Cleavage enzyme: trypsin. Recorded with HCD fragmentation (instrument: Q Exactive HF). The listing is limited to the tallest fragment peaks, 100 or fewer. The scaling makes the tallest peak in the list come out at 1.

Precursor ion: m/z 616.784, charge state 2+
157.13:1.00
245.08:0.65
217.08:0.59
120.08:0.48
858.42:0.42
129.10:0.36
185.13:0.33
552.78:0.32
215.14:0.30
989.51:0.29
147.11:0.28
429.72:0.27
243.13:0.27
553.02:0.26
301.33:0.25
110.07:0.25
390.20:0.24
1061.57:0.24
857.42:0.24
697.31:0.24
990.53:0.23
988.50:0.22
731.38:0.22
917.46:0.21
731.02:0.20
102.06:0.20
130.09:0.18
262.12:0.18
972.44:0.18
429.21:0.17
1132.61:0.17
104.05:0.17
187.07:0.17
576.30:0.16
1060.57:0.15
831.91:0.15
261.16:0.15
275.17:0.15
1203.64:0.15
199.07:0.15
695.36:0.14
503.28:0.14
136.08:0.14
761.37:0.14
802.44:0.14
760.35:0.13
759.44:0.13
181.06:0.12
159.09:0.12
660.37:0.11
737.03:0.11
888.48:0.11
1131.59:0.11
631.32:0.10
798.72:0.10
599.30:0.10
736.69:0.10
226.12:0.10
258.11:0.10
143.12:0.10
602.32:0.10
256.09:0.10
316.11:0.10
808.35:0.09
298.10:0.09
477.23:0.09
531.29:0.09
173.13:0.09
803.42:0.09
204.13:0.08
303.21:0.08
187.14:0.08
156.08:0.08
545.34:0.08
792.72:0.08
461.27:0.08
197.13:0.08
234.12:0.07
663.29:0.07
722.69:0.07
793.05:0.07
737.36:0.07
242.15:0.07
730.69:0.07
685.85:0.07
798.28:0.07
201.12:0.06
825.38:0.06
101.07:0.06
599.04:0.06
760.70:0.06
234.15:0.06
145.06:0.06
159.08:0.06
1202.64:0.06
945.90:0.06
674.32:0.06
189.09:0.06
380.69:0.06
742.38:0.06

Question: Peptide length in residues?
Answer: A total of 12 residues.

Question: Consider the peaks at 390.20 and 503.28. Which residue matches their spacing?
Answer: A difference of 113.08 is observed; it matches leucine or isoleucine (L/I), residue mass 113.08.

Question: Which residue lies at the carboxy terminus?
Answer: Lysine, K.

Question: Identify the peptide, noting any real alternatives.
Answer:
1. DEADADLIN[Deamidated]AGK, 99%

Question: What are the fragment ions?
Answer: 147.11 = y1 +K, 204.13 = y2 +G, 275.17 = y3 +A, 390.20 = y4 +N[Deamidated], 503.28 = y5 +I, 802.44 = y8 +ADL, 917.46 = y9 +D, 988.50 = y10 +A, 245.08 = b2 +DE, 316.11 = b3 +A, 129.10 = y1-H2O, 130.09 = y1-NH3, 298.10 = b3-H2O, 217.08 = a2, 258.11 = internal ADA, 102.06 = imm(E)